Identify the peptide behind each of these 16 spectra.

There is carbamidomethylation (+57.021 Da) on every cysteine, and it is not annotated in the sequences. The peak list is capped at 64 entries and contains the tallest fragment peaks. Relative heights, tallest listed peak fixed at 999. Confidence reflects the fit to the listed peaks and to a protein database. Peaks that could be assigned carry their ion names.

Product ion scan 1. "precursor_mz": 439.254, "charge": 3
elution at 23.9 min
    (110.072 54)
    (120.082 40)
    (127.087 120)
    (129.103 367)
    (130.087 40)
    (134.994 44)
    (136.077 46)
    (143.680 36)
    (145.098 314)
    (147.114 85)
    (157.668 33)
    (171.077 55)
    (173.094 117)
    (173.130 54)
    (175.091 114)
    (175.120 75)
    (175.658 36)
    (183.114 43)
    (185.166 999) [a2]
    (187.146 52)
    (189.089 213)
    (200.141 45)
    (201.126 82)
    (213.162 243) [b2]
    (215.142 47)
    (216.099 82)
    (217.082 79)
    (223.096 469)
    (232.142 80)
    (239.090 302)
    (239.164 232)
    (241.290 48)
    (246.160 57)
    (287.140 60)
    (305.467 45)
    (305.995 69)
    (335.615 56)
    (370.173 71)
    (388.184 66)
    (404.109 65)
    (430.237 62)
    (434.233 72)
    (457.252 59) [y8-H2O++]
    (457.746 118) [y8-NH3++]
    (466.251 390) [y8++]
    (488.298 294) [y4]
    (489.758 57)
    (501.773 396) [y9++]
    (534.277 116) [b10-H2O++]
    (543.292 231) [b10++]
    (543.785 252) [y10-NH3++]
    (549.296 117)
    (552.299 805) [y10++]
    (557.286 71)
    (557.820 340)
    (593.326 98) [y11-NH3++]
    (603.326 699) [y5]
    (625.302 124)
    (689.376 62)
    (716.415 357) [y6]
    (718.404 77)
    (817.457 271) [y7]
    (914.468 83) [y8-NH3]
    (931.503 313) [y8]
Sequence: LVTANTIDQ[Deamidated]KIV (fairly confident)

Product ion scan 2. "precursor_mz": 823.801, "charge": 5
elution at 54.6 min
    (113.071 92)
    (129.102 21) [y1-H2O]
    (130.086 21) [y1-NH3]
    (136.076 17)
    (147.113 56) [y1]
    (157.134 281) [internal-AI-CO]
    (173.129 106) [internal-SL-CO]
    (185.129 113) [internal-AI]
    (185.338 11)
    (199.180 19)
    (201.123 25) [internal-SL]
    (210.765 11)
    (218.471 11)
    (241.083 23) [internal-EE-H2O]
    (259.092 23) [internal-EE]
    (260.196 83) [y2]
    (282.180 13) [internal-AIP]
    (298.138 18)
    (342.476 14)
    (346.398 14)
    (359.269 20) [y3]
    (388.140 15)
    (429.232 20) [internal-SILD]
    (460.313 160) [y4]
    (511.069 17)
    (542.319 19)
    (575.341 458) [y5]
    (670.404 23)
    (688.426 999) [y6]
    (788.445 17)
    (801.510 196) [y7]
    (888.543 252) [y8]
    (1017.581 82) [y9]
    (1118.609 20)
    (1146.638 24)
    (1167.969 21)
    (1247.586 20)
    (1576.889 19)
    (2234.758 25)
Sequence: AMEANSEGSLTRPKKAIPPGCGDEVEEEDESILDTVIK (fairly confident)

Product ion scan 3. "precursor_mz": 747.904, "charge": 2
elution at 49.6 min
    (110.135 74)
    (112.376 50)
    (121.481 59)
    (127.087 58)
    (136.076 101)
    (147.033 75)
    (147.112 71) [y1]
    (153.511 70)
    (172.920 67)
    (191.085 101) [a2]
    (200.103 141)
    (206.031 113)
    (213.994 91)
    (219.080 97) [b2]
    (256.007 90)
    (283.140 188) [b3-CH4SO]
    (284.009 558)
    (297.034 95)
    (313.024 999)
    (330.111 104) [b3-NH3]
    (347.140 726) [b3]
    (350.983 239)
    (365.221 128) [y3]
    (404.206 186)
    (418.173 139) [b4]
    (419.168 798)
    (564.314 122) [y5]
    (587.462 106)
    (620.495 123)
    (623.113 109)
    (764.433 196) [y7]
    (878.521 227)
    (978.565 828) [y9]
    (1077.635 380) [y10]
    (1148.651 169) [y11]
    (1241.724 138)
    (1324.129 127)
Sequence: M[Oxidation]AQAVTLTVAQAFK (fairly confident)

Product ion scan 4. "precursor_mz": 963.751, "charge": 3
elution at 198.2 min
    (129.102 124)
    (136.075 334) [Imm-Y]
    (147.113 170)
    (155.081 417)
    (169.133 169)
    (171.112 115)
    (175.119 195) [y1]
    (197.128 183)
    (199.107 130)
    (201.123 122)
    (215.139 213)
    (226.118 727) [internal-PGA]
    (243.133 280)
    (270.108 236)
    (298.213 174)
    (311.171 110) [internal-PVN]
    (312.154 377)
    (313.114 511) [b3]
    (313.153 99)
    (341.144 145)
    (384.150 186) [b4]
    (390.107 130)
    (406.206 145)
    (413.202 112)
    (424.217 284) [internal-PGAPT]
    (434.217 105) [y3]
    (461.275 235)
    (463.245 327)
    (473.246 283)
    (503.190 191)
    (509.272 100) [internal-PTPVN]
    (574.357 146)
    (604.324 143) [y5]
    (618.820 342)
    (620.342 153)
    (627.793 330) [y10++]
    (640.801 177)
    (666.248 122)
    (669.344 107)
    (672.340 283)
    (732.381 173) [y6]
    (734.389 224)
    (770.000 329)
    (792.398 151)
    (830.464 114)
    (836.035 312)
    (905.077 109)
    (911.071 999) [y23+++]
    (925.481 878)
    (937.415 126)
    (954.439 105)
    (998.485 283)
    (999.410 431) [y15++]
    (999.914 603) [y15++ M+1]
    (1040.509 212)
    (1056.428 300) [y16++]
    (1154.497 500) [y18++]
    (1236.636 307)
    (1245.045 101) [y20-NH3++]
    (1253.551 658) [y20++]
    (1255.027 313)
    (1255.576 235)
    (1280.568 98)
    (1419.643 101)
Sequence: [Carbamyl]-DPGAPTPVNPCCYYPCQHQGICVR (fairly confident)

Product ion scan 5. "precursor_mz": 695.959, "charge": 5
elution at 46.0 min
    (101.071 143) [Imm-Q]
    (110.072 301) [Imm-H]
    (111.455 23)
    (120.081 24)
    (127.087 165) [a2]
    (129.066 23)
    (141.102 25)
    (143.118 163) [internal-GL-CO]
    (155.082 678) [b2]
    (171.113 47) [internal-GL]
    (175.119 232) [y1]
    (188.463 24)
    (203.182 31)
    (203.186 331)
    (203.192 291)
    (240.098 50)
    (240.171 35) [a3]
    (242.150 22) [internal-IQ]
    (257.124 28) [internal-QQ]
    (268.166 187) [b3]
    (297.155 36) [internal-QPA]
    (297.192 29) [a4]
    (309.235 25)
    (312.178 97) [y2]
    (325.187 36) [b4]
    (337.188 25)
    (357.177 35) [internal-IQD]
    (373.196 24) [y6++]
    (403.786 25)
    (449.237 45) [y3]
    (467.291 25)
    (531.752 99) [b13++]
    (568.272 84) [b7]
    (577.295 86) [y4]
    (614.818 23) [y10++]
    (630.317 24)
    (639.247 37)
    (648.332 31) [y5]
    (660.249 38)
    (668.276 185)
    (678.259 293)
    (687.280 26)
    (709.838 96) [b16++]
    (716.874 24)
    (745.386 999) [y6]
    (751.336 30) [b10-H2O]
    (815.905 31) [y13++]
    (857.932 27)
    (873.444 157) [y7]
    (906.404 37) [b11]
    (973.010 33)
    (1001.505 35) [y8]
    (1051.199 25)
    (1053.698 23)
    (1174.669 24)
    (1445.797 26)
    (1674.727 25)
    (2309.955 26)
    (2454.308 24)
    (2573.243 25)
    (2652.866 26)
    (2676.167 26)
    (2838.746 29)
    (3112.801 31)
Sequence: PGLGGGEGGSHGVIQDLSILHQHVQQQPAQHHR at M+1 (fairly confident)

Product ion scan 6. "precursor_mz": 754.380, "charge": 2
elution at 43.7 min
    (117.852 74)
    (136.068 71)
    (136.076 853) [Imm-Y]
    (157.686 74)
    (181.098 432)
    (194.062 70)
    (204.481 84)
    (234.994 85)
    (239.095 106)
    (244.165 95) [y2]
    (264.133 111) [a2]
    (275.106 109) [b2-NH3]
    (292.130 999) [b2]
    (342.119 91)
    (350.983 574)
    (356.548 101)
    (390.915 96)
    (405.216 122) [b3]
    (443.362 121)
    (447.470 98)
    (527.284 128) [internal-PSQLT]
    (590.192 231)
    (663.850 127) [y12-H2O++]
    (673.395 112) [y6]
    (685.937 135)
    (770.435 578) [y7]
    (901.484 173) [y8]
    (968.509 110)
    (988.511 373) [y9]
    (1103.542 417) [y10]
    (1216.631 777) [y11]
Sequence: YQLDSMPSQLTPK (confident)

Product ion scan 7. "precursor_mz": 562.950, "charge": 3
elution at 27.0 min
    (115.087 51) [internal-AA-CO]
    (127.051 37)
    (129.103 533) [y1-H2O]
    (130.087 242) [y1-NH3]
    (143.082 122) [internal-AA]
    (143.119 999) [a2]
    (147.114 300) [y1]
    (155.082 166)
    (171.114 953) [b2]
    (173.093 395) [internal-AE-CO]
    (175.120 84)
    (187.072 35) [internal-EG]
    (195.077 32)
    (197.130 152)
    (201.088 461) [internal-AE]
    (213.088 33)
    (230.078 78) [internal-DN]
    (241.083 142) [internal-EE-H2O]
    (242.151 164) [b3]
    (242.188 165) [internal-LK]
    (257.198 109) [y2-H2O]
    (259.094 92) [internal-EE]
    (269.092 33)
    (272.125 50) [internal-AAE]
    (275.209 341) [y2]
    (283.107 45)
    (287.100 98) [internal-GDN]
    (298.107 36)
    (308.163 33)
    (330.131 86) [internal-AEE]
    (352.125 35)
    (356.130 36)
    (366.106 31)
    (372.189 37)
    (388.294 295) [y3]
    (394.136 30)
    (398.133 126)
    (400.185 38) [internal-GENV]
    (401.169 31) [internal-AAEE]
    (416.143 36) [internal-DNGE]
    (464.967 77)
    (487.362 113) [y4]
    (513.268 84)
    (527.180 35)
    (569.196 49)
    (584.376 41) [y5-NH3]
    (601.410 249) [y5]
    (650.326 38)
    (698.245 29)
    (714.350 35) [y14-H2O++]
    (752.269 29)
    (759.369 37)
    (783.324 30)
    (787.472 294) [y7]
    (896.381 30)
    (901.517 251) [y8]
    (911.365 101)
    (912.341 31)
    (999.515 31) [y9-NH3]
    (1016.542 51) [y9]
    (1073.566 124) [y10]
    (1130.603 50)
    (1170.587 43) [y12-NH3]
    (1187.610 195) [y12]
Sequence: VAAEEGGGDNGENVLKK (confident)

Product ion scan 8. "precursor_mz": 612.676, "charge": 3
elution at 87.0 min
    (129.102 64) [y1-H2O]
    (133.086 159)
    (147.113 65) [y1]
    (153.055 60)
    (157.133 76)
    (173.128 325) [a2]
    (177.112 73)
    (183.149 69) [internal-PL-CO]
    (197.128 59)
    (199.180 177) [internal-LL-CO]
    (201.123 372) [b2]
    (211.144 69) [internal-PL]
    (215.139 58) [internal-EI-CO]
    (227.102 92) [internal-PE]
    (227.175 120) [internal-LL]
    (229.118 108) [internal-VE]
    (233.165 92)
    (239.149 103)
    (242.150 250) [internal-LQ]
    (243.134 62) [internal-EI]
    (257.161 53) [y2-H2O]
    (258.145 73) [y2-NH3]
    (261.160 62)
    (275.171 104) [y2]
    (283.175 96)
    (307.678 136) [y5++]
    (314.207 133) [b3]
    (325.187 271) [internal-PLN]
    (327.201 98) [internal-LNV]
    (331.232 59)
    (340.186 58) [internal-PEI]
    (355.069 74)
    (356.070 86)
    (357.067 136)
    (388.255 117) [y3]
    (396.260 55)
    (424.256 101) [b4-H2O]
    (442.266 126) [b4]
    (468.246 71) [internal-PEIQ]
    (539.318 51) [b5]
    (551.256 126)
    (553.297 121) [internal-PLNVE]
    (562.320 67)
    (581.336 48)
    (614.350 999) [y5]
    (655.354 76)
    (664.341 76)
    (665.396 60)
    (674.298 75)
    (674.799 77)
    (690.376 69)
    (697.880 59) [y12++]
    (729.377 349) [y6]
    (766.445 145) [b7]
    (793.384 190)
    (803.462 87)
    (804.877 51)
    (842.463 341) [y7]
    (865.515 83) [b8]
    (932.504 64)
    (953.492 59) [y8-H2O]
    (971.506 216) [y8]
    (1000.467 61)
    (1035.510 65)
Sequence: SLLQPLNVEIDPEIQK (confident)

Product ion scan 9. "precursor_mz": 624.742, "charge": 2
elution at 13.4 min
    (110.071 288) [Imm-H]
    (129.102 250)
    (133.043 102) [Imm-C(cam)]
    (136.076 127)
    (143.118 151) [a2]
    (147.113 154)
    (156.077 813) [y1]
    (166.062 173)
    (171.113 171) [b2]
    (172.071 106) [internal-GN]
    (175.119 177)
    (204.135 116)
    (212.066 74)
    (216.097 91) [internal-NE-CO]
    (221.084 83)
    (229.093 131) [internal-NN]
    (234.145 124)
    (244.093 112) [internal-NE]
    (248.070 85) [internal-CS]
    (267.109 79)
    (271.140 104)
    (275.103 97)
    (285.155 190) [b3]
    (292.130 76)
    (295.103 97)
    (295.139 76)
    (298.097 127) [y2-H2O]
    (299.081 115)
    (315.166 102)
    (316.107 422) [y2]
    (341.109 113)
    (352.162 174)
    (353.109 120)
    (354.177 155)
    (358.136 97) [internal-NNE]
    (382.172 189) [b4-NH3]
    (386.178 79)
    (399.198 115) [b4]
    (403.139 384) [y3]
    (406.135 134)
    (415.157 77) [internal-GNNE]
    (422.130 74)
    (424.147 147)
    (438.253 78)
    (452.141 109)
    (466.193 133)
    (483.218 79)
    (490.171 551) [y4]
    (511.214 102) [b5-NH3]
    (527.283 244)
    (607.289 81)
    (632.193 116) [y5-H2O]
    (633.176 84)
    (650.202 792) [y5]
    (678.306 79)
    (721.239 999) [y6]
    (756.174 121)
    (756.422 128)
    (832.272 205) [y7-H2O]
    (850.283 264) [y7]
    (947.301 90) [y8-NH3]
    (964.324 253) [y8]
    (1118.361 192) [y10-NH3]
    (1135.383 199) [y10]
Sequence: LGNNEACSSCH (confident)

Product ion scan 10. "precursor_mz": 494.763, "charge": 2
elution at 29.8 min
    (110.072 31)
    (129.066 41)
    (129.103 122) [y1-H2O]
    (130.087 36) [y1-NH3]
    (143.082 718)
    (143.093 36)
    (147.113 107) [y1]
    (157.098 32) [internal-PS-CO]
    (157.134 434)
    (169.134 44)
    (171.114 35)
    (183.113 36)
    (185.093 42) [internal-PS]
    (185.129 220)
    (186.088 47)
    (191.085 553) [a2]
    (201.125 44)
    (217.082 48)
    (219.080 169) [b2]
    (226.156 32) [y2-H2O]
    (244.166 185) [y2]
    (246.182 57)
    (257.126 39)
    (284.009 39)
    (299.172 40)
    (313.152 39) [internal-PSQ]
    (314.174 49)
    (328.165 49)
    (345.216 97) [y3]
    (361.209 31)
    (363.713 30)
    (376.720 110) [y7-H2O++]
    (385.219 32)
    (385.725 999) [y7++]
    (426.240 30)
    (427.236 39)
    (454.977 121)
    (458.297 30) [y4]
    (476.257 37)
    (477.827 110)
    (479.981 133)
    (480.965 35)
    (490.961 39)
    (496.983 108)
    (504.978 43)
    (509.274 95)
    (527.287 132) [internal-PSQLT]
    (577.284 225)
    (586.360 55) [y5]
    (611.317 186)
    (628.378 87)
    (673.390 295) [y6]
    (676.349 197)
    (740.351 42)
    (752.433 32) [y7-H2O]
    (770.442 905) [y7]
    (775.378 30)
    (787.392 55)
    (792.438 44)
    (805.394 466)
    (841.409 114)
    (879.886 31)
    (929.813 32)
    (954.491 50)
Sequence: SMPSQLTPK (confident)

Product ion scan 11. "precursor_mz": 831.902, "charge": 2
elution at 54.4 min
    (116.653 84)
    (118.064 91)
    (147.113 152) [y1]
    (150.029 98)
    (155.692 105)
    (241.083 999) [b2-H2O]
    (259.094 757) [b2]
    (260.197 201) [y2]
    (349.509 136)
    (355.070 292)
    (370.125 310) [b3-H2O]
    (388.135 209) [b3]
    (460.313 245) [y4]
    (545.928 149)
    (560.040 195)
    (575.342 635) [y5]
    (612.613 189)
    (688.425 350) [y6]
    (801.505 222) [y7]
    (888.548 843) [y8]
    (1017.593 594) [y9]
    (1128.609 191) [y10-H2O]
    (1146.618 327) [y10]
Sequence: EEEEEESILDTVLK (confident)

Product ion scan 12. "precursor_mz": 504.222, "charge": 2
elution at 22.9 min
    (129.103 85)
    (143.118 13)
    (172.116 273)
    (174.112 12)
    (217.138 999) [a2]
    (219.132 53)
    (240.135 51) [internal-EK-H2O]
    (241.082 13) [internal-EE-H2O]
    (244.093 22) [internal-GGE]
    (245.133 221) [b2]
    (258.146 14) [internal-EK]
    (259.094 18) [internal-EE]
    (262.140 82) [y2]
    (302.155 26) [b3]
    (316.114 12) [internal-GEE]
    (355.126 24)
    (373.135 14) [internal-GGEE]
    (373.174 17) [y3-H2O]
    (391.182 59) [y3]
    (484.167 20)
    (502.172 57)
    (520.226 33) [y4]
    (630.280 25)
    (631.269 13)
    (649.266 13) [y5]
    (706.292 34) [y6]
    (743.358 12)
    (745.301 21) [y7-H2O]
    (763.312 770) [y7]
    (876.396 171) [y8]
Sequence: MLGGEEEKD (confident)

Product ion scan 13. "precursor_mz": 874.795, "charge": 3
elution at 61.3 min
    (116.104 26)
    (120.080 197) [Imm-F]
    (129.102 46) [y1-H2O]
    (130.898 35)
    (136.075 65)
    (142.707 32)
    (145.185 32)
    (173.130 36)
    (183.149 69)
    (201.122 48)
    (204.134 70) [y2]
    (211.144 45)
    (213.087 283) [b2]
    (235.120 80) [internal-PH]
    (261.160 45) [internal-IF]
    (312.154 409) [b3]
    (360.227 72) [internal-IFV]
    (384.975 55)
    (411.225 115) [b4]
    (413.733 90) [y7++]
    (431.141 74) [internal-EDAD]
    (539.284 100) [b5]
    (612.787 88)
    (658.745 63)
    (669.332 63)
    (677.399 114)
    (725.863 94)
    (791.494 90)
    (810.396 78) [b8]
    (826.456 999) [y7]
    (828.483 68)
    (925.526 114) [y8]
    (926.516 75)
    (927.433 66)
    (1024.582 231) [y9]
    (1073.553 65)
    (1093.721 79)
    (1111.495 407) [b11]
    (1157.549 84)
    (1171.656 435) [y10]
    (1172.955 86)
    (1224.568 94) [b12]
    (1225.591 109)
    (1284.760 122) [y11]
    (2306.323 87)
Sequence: PDVVQAAEDADILIFVVPHQFIGK at M+1 (fairly confident)

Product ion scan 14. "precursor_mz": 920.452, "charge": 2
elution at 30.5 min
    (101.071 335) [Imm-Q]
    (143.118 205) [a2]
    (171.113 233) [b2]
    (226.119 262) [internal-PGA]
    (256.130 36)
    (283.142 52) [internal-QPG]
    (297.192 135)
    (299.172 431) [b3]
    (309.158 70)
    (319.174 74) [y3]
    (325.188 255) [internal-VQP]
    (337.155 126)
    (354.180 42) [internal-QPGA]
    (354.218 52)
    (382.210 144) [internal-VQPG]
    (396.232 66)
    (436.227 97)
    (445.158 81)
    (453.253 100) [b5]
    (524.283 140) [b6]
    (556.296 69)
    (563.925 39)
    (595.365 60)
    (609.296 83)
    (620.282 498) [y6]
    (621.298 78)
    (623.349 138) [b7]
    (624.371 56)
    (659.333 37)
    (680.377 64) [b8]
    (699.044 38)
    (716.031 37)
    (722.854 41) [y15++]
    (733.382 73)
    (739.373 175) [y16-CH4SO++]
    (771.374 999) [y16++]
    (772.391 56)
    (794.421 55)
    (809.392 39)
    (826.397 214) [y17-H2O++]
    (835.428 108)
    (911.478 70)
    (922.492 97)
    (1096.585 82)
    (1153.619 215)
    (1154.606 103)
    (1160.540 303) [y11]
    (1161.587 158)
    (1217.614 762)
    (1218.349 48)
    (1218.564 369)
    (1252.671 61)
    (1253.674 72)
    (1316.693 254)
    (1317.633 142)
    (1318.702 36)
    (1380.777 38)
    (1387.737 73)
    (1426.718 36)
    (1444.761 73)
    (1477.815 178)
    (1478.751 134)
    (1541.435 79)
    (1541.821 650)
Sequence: AVQPGAVGPSNELPGM[Oxidation]SGR (confident)

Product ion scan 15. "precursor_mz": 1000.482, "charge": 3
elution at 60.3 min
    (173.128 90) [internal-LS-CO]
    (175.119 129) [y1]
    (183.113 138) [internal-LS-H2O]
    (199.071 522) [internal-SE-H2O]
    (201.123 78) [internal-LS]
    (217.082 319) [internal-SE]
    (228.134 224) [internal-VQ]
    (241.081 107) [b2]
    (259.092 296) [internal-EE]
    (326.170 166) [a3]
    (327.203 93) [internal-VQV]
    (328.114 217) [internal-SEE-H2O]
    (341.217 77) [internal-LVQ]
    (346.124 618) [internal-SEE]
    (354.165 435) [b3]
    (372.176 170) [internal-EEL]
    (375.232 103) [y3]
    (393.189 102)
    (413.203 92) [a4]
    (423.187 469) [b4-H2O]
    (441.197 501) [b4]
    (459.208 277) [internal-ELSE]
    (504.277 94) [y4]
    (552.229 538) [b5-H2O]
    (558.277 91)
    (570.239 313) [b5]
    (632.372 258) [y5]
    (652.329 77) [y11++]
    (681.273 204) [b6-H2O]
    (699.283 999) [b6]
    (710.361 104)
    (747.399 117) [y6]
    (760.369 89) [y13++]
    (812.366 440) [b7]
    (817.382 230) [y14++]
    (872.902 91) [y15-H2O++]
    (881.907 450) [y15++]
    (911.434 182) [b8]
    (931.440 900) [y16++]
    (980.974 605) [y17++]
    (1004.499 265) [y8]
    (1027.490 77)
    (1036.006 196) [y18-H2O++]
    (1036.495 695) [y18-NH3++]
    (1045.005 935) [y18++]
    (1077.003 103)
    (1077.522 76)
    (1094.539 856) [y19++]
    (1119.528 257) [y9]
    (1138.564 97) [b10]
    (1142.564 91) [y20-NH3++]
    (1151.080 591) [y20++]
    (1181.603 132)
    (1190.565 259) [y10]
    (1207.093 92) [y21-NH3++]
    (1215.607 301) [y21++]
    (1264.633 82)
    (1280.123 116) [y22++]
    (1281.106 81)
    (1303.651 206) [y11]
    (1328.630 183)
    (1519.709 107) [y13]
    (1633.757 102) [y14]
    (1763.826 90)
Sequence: [Gln->pyro-Glu]-QELSEELVQVVENSELADEQDKETVR (confident)

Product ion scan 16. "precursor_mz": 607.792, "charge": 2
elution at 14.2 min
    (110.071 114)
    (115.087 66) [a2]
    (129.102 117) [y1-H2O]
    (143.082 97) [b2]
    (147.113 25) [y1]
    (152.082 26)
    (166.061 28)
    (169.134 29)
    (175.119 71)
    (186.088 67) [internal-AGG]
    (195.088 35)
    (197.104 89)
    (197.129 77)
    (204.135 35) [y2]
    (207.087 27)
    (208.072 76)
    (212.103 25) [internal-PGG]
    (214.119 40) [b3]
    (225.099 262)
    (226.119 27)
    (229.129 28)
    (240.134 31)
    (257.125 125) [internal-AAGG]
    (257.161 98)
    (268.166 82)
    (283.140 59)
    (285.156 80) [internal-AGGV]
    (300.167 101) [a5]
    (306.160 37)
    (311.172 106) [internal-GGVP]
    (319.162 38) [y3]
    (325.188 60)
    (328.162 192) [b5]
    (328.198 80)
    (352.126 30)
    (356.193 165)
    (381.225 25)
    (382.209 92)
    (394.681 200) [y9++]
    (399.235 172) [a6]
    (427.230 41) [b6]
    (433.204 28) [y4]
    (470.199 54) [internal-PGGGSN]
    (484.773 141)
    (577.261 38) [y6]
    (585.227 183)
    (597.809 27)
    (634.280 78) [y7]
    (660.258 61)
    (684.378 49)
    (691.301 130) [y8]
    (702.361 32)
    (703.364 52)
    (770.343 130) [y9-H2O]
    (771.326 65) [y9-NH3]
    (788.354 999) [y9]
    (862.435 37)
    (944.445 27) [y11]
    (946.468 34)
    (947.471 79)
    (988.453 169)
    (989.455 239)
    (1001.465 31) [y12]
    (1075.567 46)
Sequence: AAAGGVPGGGSNN[Deamidated]GK (fairly confident)

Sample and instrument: Origin (species): Homo sapiens. Fragmentation type: HCD.